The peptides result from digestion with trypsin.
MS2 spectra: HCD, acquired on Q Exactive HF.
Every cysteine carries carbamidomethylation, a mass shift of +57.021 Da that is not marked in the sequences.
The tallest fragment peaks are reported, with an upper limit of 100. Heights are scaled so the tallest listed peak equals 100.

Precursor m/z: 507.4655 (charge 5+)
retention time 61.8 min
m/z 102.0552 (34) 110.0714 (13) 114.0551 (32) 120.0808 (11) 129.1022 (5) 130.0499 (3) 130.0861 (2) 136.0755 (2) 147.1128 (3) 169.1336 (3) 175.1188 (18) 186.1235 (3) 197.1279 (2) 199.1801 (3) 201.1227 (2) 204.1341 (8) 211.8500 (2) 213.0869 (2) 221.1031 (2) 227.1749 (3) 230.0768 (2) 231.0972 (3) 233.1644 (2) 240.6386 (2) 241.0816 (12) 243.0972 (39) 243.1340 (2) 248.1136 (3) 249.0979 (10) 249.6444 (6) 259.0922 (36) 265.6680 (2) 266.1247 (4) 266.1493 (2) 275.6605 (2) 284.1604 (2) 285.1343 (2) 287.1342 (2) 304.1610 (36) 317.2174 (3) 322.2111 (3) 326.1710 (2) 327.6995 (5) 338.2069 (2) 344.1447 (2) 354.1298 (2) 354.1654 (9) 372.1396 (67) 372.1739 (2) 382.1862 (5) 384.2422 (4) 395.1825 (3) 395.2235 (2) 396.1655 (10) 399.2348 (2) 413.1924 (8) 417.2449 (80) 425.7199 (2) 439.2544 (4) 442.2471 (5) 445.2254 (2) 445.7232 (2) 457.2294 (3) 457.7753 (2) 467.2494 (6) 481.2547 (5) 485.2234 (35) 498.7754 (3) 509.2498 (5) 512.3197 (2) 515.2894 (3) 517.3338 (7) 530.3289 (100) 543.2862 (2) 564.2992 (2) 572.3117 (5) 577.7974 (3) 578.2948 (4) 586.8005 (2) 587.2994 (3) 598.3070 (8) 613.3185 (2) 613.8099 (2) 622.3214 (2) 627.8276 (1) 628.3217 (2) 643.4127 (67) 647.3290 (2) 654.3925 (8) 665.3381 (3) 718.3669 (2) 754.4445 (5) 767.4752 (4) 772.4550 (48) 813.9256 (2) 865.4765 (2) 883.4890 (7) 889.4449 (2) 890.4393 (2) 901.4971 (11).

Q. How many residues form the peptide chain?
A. The peptide has 22 residues.

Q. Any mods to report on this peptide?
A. No, none to report.

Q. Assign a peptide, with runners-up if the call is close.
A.
- QHFIPFHPVSAENDFLHSLLGK: confident, 99%

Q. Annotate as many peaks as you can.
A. {"y1+": 147.1128, "y2+": 204.1341, "y3+": 317.2174, "y5+": 517.3338, "y6+": 654.3925, "y6++": 327.6995, "y7+": 767.4752, "y7++": 384.2422, "y8++": 457.7753, "y9++": 515.2894, "y10++": 572.3117, "y15++": 813.9256, "b2+": 266.1247, "b3+": 413.1924, "y1-H2O+": 129.1022, "y1-NH3+": 130.0861, "y2-H2O+": 186.1235, "y11-H2O++": 627.8276, "y11-NH3++": 628.3217, "b2-H2O+": 248.1136, "b2-NH3+": 249.0979, "b3-H2O+": 395.1825, "b3-NH3+": 396.1655, "b4-NH3+": 509.2498, "b7-H2O+": 889.4449, "b7-H2O++": 445.2254, "b7-NH3++": 445.7232, "b9-H2O++": 543.2862, "b10-H2O++": 586.8005, "b10-NH3++": 587.2994, "b11-H2O++": 622.3214, "E immonium": 102.0552, "H immonium": 110.0714, "F immonium": 120.0808}

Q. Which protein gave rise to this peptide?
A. Dedicator of cytokinesis protein 2 (Dock2, Q8C3J5), residues 345 to 366.

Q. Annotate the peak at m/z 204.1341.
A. The m/z 204.1341 peak is y2+, meaning the last 2 residues (GK), charge 1+.

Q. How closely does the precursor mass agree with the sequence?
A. The calculated value is m/z 507.4656, and the resulting error is -0.1 ppm.